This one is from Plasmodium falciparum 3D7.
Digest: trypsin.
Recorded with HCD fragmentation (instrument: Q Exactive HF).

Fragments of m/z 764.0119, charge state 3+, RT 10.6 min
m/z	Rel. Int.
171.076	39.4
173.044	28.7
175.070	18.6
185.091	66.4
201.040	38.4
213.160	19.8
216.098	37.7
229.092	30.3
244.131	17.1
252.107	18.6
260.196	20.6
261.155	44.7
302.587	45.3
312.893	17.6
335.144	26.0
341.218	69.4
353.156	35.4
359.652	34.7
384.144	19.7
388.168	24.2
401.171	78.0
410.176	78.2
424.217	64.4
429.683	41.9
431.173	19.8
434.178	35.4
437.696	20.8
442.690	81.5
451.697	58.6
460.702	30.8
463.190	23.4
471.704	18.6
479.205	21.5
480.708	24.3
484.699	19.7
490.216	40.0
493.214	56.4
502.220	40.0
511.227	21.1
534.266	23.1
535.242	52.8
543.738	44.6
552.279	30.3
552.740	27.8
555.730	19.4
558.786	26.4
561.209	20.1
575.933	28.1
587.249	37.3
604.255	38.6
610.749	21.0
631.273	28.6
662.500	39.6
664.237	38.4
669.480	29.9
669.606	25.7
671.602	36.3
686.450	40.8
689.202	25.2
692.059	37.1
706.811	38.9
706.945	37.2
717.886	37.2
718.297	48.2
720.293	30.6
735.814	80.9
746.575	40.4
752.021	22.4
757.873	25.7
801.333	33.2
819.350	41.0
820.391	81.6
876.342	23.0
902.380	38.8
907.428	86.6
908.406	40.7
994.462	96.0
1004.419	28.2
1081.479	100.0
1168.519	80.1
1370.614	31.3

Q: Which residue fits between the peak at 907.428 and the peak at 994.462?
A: Observed difference: 87.034. Matching residue: serine (S). Residue mass: 87.032.

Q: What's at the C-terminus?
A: Lysine, i.e. K.

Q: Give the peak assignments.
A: y2 +LK = 260.196; y7 = 820.391; y8 +S = 907.428; y9 +S = 994.462; y10 +S = 1081.479; y11 +S = 1168.519; y13 +TT = 1370.614; b2 +TN = 216.098; b3 +H = 353.156; b4 +H = 490.216; b5 +N = 604.255; b6 +N = 718.297; b6^2 = 359.652; b7 +T = 819.350; b7^2 = 410.176; b8^2 +T = 460.702; b9^2 +T = 511.227; b14^2 = 735.814; b3-H2O = 335.144; b7-H2O = 801.333; b7-H2O^2 = 401.171; b8-H2O = 902.380; b8-H2O^2 = 451.697; b9-NH3 = 1004.419; b9-H2O^2 = 502.220; b10-H2O^2 = 552.740; internal SS = 175.070; internal NN = 229.092; internal NH = 252.107

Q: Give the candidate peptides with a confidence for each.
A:
1. TNHHNNTTTTSSSSSNNNMLK (prob. 0.99)